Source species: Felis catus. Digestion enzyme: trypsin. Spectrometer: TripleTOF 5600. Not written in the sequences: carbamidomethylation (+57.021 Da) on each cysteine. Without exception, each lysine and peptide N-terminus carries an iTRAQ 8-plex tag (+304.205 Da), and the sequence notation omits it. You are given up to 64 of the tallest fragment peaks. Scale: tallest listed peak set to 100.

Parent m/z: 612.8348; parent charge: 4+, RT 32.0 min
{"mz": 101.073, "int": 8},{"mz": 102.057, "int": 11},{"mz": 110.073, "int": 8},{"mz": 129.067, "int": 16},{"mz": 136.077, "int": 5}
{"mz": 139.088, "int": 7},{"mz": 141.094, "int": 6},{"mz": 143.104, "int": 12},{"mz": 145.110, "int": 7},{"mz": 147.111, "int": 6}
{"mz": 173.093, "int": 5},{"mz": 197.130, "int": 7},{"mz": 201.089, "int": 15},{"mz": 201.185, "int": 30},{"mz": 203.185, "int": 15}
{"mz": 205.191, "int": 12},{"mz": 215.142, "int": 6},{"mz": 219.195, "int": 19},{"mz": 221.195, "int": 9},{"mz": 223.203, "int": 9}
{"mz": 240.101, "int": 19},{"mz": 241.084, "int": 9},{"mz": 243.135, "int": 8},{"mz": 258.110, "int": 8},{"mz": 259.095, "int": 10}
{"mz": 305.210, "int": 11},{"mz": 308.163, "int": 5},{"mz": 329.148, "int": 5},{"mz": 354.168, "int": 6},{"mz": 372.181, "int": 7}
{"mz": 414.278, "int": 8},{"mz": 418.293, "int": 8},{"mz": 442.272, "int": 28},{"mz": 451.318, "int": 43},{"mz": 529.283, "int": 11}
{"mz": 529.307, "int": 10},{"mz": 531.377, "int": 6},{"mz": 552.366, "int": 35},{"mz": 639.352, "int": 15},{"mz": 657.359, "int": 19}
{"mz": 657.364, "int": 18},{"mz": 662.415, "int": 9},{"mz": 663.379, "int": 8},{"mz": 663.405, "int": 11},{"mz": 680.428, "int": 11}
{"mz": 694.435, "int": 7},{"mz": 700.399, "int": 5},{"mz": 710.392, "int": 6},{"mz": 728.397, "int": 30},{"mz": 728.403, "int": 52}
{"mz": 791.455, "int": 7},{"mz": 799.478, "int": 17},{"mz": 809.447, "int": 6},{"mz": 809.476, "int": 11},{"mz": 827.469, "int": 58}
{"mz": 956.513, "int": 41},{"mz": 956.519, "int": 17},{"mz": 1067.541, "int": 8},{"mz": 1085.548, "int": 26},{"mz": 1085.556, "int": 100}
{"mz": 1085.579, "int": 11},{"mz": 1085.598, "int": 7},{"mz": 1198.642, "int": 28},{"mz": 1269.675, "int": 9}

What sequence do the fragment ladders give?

Precursor (4+) at m/z 612.8348: neutral mass 2447.310 Da.

y ladder, starting at 19.018 for water plus a proton, read from the C-terminus:
y1 451.318: +432.300 = K(+304.21)
y2 552.366: +101.048 = T
y3 680.428: +128.062 = Q
y4 809.476: +129.048 = E
Difference between MH+ and the last y ion: 1638.84 = an unresolved gap

The b series is read from the N-terminus and starts from a proton (1.007):
b1 442.272: +441.265 = H with the terminal +304.21
b2 529.307: +87.035 = S
b3 657.364: +128.057 = Q
b4 728.397: +71.033 = A
b5 827.469: +99.072 = V
b6 956.513: +129.044 = E
b7 1085.556: +129.043 = E
b8 1198.642: +113.086 = L/I
b9 1269.675: +71.033 = A

Between the cleavages of b 1269.675 and y 809.476, by the precursor mass: 370.17 = an unresolved gap

So far the sequence reads HSQAVEELA<gap 370.17>EQTK, with masses in place of the unread parts. L = Leu or Ile.

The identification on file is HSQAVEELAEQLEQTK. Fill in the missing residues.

Gap 370.17 -> EQL (370.185)
Calculated mass 2447.312 Da; observed 2447.310 Da.

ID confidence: 99%
Interpreted peaks:
451.318	y1
552.366	y2
680.428	y3
809.476	y4
442.272	b1
529.307	b2
657.364	b3
728.397	b4
827.469	b5
956.513	b6
1085.556	b7
1198.642	b8
1269.675	b9
662.415	y3-H2O
663.405	y3-NH3
791.455	y4-H2O
639.352	b3-H2O
710.392	b4-H2O
1067.541	b7-H2O
414.278	a1
799.478	a5
173.093	internal AE-CO
201.089	internal AE
215.142	internal EL-CO
240.101	internal EQ-H2O
241.084	internal EE-H2O
243.135	internal EL
258.110	internal EQ
259.095	internal EE
329.148	internal AEQ
101.073	immonium Q
102.057	immonium E
110.073	immonium H